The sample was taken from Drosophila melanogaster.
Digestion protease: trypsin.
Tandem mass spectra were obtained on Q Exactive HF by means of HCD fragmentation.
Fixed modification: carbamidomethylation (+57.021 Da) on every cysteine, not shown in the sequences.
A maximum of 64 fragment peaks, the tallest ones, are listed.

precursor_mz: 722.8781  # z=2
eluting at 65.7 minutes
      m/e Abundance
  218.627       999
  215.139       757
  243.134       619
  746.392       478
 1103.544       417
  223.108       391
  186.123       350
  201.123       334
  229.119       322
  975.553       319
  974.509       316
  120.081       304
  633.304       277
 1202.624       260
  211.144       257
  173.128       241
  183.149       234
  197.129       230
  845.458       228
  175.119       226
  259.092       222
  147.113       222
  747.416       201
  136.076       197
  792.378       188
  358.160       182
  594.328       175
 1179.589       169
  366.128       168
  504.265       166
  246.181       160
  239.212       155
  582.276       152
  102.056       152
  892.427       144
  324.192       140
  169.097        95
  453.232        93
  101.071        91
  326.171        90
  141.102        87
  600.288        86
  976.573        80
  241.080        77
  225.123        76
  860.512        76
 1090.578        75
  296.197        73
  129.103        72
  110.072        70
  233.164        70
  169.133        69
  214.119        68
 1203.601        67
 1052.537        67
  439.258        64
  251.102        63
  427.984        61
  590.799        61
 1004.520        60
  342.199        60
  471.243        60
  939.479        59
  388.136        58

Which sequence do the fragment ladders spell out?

Charge 2+ and m/z 722.8781 put the neutral mass of the precursor at 1443.742 Da.

Beginning at water plus a proton (19.018), read the y ions from the C-terminus:
y1 147.113: +128.095 = K
y2 246.181: +99.068 = V
y4 504.265: +258.084 = perhaps E + E
y5 633.304: +129.039 = E
y6 746.392: +113.088 = L/I
y7 845.458: +99.066 = V
y8 974.509: +129.051 = E
y9 1103.544: +129.035 = E
y10 1202.624: +99.080 = V
Step from the final y ion to the whole peptide (MH+): 242.12 = maybe E + L/I, or K + N; order not shown

Starting from a proton (1.007), the b series reads from the N-terminus:
b2 243.134: +242.127 = maybe E + L/I, or K + N; order not shown
b3 342.199: +99.065 = V
b4 471.243: +129.044 = E
b5 600.288: +129.045 = E

What the steps support is <242.127>VEEVLE<258.084>VK; they leave the rest open. I and L are not distinguished.

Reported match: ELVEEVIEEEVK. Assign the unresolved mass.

EL weighs 242.127, for the gap of 242.127.
EE weighs 258.085, for the gap of 258.084.
The whole peptide comes to 1443.734 Da, against 1443.742 measured.

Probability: 0.99
Peaks accounted for: y1 147.113, y2 246.181, y4 504.265, y5 633.304, y6 746.392, y7 845.458, y8 974.509, y9 1103.544, y10 1202.624, b2 243.134, b3 342.199, b4 471.243, b5 600.288, y1-H2O 129.103, b2-H2O 225.123, b3-H2O 324.192, b4-H2O 453.232, b5-H2O 582.276, a1 102.056, a2 215.139, internal VEE 358.160, internal EEE 388.136